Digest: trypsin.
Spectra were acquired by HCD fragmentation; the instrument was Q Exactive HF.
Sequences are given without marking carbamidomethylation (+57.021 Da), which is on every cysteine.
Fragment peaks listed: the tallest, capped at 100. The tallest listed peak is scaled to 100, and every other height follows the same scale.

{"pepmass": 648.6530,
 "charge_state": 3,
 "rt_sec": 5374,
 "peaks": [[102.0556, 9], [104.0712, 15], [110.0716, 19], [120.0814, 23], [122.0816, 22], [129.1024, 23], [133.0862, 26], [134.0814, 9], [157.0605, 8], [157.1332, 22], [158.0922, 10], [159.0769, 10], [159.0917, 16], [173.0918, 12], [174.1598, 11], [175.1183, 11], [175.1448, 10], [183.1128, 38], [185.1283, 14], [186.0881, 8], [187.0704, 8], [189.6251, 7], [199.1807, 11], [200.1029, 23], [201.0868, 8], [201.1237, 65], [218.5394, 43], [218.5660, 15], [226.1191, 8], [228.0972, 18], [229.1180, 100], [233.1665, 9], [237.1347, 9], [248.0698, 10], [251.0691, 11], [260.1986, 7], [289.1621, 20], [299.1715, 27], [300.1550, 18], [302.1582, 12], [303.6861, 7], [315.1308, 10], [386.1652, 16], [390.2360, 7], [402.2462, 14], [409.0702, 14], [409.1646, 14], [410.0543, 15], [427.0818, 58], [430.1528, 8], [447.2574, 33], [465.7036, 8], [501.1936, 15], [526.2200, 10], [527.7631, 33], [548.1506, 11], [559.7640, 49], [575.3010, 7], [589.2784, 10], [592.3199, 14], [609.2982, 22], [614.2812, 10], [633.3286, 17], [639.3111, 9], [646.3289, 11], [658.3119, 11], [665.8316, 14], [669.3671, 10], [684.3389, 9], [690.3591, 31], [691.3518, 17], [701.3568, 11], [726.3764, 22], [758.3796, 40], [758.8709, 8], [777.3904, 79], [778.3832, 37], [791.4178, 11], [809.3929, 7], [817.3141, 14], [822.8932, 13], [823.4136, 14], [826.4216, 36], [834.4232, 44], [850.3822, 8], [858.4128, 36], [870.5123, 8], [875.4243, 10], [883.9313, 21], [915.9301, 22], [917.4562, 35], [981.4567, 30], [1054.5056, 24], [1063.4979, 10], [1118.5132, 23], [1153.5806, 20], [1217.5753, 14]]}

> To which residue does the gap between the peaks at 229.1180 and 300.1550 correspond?
The step is 71.0370; alanine (A) has residue mass 71.0371 and matches it.

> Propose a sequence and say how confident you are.
1) LDAENAIVHM[Oxidation]GGQW[Trp->Kynurenin]LGGR (confidence 0.90)

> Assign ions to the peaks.
imm. E at 102.0556, imm. H at 110.0716, internal AI-CO at 157.1332, y1-NH3 at 158.0922, internal DA-CO at 159.0769, imm. W at 159.0917, internal AE-CO at 173.0918, y1 at 175.1183, internal AI at 185.1283, internal NA at 186.0881, internal DA at 187.0704, internal AE at 201.0868, a2 at 201.1237, b2 at 229.1180, internal VH at 237.1347, y3 at 289.1621, internal NAI at 299.1715, b3 at 300.1550, internal AEN at 315.1308, internal AENA at 386.1652, y4 at 402.2462, internal DAEN at 430.1528, b5-NH3 at 526.2200, y10-CH4SO(2+) at 527.7631, y10(2+) at 559.7640, y5-NH3 at 575.3010, y5 at 592.3199, y11(2+) at 609.2982, b6 at 614.2812, y12(2+) at 665.8316, y13(2+) at 701.3568, y14-CH4SO(2+) at 726.3764, y14(2+) at 758.3796, y7 at 777.3904, b8-NH3 at 809.3929, y15(2+) at 822.8932, b8 at 826.4216, y8 at 834.4232, y16(2+) at 858.4128, y17-CH4SO(2+) at 883.9313, y17(2+) at 915.9301, y9-CH4SO at 917.4562, y9 at 981.4567, y10 at 1118.5132, y11-CH4SO at 1153.5806, y11 at 1217.5753

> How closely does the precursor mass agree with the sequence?
A theoretical m/z of 648.6513 puts the error at +2.7 ppm.